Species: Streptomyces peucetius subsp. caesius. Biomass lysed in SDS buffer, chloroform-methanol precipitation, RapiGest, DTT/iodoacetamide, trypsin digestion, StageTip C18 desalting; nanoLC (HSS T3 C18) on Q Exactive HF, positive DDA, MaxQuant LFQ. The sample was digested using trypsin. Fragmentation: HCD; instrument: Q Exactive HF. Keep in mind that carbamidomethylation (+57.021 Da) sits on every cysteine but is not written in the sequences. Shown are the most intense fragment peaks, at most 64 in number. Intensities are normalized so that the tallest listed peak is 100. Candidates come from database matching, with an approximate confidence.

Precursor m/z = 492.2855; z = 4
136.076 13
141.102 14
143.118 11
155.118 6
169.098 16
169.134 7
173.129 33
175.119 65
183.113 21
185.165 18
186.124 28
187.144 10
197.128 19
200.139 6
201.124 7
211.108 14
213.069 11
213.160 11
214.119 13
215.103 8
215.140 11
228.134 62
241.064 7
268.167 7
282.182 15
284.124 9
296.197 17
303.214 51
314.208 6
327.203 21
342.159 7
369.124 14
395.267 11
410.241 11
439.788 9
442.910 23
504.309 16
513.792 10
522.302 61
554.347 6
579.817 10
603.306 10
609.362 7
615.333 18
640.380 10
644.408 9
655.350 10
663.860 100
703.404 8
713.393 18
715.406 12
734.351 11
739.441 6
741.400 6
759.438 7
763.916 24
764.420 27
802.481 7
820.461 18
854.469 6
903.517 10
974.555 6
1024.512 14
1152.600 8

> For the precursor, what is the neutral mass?
1965.113 Da, obtained as 4 × (m/z − 1.00728).

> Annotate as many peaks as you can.
- int. PA-CO, 141.102
- int. PA, 169.098
- int. VP-CO, 169.134
- int. TV-CO, 173.129
- y1, 175.119
- int. TV-H2O, 183.113
- int. VL-CO, 185.165
- int. NV-CO, 186.124
- int. LT-CO, 187.144
- int. VP, 197.128
- a2, 200.139
- int. TV, 201.124
- b2-NH3, 211.108
- int. VL, 213.160
- int. NV, 214.119
- int. DV, 215.103
- int. LT, 215.140
- b2, 228.134
- int. VPA, 268.167
- int. PAD, 284.124
- int. VLT-H2O, 296.197
- y2, 303.214
- int. VLT, 314.208
- b3, 327.203
- y11^3, 442.910
- y8-NH3^2, 513.792
- y8^2, 522.302
- y9^2, 579.817
- y10^2, 615.333
- y5, 644.408
- y11-NH3^2, 655.350
- y11^2, 663.860
- y12^2, 713.393
- y6, 759.438
- y13^2, 763.916
- y13^2+i, 764.420
- y14^2, 820.461

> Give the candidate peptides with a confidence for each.
INVLTVPADQRDVLEKR (firm, 99%)